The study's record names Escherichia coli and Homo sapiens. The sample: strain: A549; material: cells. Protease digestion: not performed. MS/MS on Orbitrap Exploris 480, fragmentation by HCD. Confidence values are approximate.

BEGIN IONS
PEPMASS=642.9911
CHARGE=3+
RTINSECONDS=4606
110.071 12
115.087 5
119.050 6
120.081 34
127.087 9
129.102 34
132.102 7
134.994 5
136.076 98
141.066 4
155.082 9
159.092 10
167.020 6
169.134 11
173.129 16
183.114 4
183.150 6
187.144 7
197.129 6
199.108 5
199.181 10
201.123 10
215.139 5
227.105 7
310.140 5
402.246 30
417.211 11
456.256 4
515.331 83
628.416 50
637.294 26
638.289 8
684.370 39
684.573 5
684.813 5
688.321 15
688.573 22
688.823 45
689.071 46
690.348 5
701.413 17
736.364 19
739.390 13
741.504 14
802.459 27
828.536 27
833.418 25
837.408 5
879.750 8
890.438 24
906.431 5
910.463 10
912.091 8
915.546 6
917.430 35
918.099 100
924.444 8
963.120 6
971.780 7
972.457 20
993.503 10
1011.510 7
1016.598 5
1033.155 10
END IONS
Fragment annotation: 637.294 [y5]; 736.364 [y6]; 833.418 [y7]; 417.211 [y7(2+)]; 890.438 [y8]; 690.348 [b6]; 837.408 [b7]; 924.444 [b8]; 906.431 [b8-H2O]; 120.081 [immonium F]
Plausible peptides:
1) ADFEKVFSIGPVFRAED, strong
Modifications: none
Chemical formula: C89H131N21O27
Error: -0.4 ppm
Bonds covered: 7 of 16
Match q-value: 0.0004
Species: Homo sapiens
Order taken from the database: A1-V6, F13-D17